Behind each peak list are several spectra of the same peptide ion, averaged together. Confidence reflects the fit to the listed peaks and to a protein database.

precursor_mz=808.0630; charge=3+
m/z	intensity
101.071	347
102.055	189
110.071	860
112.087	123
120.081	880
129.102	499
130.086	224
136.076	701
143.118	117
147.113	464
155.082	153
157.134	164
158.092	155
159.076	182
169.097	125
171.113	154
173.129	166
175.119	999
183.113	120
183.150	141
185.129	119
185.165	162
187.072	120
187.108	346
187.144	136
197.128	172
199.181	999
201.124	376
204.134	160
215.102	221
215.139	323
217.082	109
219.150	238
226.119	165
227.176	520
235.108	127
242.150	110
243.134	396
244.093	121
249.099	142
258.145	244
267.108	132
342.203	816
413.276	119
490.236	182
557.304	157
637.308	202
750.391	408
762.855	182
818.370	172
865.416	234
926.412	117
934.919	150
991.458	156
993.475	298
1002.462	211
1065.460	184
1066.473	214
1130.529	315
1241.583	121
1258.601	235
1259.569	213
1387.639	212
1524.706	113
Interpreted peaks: 175.119 -> y1 +R | 490.236 -> y4 +NSN | 637.308 -> y5 +F | 750.391 -> y6 +L | 865.416 -> y7 +D | 993.475 -> y8 +Q | 1130.529 -> y9 +H | 1258.601 -> y10 +Q | 1387.639 -> y11 +E | 1524.706 -> y12 +H | 762.855 -> y12(2+) | 934.919 -> y15(2+) +SEQ | 991.458 -> y16(2+) +L | 227.176 -> b2 +LL | 342.203 -> b3 +D | 158.092 -> y1-NH3 | 1241.583 -> y10-NH3 | 818.370 -> y13-NH3(2+) | 926.412 -> y15-NH3(2+) | 199.181 -> a2 | 173.129 -> int. LS-CO | 183.113 -> int. LS-H2O | 187.108 -> int. DV-CO | 201.124 -> int. LS | 215.102 -> int. DV | 217.082 -> int. SE | 244.093 -> int. QD | 249.099 -> int. HE-H2O | 267.108 -> int. HE | 101.071 -> immonium Q | 102.055 -> immonium E | 110.071 -> immonium H | 112.087 -> immonium R-NH3 | 120.081 -> immonium F
Peptide candidates:
1. LLDVLSEQHEQHQDLFNSNR (prob. 0.99)
Theoretical neutral mass: 2421.1673 Da; Explained intensity: 62%; Protein match: Chromosome partition protein MukB (mukB, P22523); Location: 1286-1305; Stretches of unproven order: S6-Q8, N17-N19

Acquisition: The specimen is from Escherichia coli. The method of fragmentation was HCD.